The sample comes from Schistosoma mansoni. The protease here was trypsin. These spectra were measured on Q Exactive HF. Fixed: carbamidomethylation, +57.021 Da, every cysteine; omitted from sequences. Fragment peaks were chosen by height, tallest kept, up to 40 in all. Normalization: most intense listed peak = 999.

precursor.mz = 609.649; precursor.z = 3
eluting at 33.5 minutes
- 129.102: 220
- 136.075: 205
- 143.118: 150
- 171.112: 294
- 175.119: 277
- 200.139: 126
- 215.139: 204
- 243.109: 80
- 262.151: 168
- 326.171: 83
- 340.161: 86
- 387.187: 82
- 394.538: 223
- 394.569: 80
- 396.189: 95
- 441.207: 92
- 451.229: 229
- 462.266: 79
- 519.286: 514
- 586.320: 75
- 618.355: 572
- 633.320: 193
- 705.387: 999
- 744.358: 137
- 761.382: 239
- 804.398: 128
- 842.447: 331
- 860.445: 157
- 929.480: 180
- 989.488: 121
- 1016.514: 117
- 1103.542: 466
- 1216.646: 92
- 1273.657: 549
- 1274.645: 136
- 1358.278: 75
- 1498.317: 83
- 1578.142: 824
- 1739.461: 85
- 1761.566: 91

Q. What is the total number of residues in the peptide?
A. The peptide is 18 residues long.

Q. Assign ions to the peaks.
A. y1 +R = 175.119, y4 +TSV = 462.266, y5 +G = 519.286, y6 +V = 618.355, y7 +S = 705.387, y8 +H = 842.447, y9 +S = 929.480, y10 +S = 1016.514, y11 +S = 1103.542, y13 +GL = 1273.657, b4 = 441.207, a2 = 171.112, QN internal = 243.109, PQN internal = 340.161

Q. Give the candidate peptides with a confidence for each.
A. TPQNIGLSSSHSVGTSVR
Assignment confidence: confident, 99%
Likely also present: QTEVQELESR (2+, m/z 609.80): y2 = 262.151, y5 = 633.320, y6 = 761.382, y7 = 860.445, y8 = 989.488